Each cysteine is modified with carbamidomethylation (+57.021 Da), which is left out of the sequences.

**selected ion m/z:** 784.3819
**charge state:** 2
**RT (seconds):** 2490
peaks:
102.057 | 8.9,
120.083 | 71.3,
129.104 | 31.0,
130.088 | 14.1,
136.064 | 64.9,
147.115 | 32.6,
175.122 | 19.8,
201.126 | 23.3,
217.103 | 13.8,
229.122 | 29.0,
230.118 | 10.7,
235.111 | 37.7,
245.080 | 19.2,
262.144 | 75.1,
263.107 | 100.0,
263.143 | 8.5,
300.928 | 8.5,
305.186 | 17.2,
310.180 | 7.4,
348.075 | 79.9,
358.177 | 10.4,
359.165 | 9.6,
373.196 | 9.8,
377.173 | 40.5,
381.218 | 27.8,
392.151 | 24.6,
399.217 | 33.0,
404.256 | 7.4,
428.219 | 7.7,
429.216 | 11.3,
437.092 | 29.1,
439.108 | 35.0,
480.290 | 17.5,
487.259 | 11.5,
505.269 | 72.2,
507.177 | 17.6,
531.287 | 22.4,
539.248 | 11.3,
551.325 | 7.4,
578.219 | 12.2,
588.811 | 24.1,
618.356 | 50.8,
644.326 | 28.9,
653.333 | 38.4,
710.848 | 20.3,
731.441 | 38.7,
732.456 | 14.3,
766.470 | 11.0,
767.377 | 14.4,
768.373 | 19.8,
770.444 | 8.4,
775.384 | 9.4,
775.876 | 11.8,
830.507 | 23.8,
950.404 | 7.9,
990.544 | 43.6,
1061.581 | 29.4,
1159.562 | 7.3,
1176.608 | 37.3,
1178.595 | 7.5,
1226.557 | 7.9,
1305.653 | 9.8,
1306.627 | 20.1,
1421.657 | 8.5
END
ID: FDEN[+0.9840]ACVIIKDDK
P(correct): 0.99
Chemical formula: C67H106N16O25S; Intensity explained: 61%; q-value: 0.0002; Measured neutral mass: 1566.749 Da
Ions assigned:
b2: 263.107
y2: 262.144
y4: 505.269
Imm-F: 120.083
y5: 618.356
y8: 990.544
y3: 377.173
y6: 731.441
y11²⁺: 653.333
a2: 235.111
y10: 1176.608
y1: 147.115
y1-H2O: 129.104
y9: 1061.581
y11-H2O²⁺: 644.326
b3: 392.151
y10²⁺: 588.811
y7: 830.507
y12²⁺: 710.848
b11: 1306.627
int. DE: 245.080
b4: 507.177
y1-NH3: 130.088
b5: 578.219
y4-H2O: 487.259
y11: 1305.653
int. CVI: 373.196
y3-H2O: 359.165
Imm-E: 102.057
b12: 1421.657
b8: 950.404

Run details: Conditions of this sample: material: bacterial cells; medium: meat simulation medium; time: exponential growth phase. Proteins were subjected to digestion with trypsin. Instrument and fragmentation method: Q Exactive HF-X, HCD.